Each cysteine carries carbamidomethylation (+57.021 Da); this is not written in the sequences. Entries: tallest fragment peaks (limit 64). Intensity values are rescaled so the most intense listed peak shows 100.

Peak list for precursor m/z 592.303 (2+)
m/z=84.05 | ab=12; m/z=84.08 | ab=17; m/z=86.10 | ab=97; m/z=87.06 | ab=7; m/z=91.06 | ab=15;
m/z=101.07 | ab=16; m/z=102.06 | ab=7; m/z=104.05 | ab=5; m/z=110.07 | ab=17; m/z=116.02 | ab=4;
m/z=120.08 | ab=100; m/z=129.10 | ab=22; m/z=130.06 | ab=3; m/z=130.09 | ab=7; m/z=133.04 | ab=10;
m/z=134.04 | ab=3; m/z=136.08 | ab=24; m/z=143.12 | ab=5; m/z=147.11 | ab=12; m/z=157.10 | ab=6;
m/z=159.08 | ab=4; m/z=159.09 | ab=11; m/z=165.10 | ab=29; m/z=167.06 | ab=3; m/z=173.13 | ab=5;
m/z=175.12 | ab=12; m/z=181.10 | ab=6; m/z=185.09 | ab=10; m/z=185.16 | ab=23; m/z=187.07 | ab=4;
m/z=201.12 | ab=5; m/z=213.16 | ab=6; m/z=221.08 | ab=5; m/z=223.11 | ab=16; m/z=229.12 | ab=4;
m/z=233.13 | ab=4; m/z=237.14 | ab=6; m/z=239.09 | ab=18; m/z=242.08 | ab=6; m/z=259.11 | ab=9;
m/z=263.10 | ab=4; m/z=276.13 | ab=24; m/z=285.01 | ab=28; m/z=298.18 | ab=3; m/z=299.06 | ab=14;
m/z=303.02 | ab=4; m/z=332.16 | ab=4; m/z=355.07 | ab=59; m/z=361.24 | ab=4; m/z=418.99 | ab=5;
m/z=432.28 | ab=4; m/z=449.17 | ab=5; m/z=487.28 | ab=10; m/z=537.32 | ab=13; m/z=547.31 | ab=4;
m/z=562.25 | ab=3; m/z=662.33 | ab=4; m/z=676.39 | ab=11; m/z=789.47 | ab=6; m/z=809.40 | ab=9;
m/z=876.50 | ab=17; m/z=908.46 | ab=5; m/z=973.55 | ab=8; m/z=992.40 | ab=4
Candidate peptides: {"FQVFDDALTK": 0.99}
Formula: C55H82N12O17
Calculated monoisotopic mass: 1182.5921 Da
Explained intensity: 42%
Source protein: Prominin-like protein (RRG08_064628, A0AAE1ECV6)
Taxon: Elysia crispata
Order not fixed by the main ion series: F1-Q2, L8-T9
What each peak is:
- 147.11: y1
- 361.24: y3
- 432.28: y4
- 547.31: y5
- 662.33: y6
- 809.40: y7
- 908.46: y8
- 276.13: b2
- 129.10: y1-H2O
- 130.09: y1-NH3
- 259.11: b2-NH3
- 449.17: internal FDDA
- 84.05: imm(Q-NH3)
- 84.08: imm(K-NH3)
- 86.10: imm(L/I)
- 101.07: imm(Q)
- 120.08: imm(F)

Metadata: Sample organism: Elysia crispata. The sample was digested using trypsin. Acquired on Q Exactive with HCD.